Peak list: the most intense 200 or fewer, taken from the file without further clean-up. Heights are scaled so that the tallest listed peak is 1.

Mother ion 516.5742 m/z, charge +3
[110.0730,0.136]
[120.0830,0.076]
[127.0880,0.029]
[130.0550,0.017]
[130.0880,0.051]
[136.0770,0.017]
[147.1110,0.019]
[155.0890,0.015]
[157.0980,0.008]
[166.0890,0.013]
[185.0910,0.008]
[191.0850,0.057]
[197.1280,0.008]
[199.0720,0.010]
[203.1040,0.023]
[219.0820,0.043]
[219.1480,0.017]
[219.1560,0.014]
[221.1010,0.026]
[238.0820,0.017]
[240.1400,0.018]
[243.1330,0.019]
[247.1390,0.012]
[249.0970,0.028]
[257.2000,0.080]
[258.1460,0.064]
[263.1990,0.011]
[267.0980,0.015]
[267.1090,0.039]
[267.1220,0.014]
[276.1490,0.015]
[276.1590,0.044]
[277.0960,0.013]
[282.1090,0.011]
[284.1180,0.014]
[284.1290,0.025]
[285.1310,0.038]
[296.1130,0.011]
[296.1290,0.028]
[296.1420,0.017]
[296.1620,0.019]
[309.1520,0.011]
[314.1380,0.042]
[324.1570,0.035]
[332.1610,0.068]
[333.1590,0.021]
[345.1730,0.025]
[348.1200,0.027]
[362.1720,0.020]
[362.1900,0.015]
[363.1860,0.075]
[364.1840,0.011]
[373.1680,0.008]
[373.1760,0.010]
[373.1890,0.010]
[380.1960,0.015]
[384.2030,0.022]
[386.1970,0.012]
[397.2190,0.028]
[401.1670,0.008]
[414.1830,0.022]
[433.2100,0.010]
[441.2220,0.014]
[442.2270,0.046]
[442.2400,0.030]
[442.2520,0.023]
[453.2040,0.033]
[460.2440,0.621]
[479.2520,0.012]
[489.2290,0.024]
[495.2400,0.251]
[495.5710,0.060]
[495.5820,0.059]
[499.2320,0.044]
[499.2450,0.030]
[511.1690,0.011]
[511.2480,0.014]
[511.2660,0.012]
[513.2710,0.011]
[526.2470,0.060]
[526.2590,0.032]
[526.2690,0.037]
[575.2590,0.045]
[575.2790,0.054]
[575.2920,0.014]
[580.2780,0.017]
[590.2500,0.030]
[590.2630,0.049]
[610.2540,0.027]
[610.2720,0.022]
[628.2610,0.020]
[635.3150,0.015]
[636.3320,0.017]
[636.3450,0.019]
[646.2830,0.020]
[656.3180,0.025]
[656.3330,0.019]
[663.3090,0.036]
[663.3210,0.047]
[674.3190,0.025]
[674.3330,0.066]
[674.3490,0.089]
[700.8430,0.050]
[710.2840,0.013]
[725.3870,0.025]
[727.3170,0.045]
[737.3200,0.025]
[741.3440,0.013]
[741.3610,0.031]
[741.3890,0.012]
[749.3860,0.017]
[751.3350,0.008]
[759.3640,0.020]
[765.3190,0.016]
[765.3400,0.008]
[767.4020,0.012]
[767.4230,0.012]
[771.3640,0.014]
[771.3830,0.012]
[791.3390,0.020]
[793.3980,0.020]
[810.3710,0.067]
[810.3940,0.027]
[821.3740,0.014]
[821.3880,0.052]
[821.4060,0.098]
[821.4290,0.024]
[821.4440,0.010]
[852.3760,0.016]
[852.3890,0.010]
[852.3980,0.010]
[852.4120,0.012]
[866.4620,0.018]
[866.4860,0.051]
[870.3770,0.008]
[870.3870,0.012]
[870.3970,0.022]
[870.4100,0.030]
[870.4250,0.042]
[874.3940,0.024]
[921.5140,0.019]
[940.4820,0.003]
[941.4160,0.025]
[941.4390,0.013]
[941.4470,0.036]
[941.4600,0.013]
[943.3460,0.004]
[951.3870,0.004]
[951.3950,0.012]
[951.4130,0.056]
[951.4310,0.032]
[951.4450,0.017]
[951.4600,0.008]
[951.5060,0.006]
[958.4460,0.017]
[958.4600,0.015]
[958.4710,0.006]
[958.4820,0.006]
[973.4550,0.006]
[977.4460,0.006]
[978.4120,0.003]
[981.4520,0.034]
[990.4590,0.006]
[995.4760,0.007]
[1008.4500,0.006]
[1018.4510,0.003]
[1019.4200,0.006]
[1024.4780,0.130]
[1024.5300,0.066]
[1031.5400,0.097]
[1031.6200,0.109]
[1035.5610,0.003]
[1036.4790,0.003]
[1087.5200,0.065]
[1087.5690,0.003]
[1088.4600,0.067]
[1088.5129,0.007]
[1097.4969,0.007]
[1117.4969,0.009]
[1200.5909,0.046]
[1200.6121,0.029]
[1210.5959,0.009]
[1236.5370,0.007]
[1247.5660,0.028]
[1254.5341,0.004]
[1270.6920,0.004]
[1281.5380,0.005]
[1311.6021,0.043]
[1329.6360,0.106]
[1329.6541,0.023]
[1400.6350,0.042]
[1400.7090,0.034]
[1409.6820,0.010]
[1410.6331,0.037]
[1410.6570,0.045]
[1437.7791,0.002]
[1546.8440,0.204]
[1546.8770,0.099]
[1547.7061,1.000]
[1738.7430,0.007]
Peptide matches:
  M[Oxidation]AEIEHFVDPSEK - confident, 99%
Formula: C67H102N16O24S; Explained intensity: 50%; Cleavages seen: 12 of 12; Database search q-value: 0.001; Protein: Glycine--tRNA ligase (GARS1, P41250); Species: Homo sapiens; Measured neutral mass: 1546.701 Da; Order not shown by the fragments: none
Peaks accounted for:
1547.7061 → p
460.2440 → y4
495.2400 → p-64(3+)
110.0730 → imm H
1024.4780 → b9-64
1329.6360 → y11
821.4060 → y7
120.0830 → imm F
363.1860 → y3
1088.4600 → b9
674.3330 → y6
1087.5200 → y9
258.1460 → y2-18
495.5710 → p-64(3+) 13C
191.0850 → a2
130.0880 → y1-17
700.8430 → y12(2+)
442.2270 → y4-18
1200.5909 → y10
575.2590 → y5
727.3170 → b6
276.1590 → y2
499.2320 → int(HFVD)
1311.6021 → y11-18
219.0820 → b2
314.1380 → int(PSE)
663.3090 → b6-64
941.4470 → y8-17
590.2500 → b5
348.1200 → b3
345.1730 → y3-18
656.3180 → y6-18
874.3940 → b7
384.2030 → int(HFV)
362.1720 → int(FVD)
147.1110 → y1
380.1960 → int(IEH)
958.4600 → y8
973.4550 → b8
1254.5341 → b11-18

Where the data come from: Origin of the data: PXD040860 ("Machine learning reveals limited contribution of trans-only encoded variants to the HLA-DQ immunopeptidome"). Species of origin: Homo sapiens. Conditions of this sample: run type: fraction series; strain: IHW09084; material: HLA-homozygous B lymphoblastoid cells; medium: RPMI with 15% fetal bovine serum and sodium pyruvate; extract: HLA-DQ-bound peptides (SPVL3 antibody affinity eluate); fraction: RP-HPLC fraction 20. The peptides were measured without protease digestion. The measurements were made on TripleTOF 5600.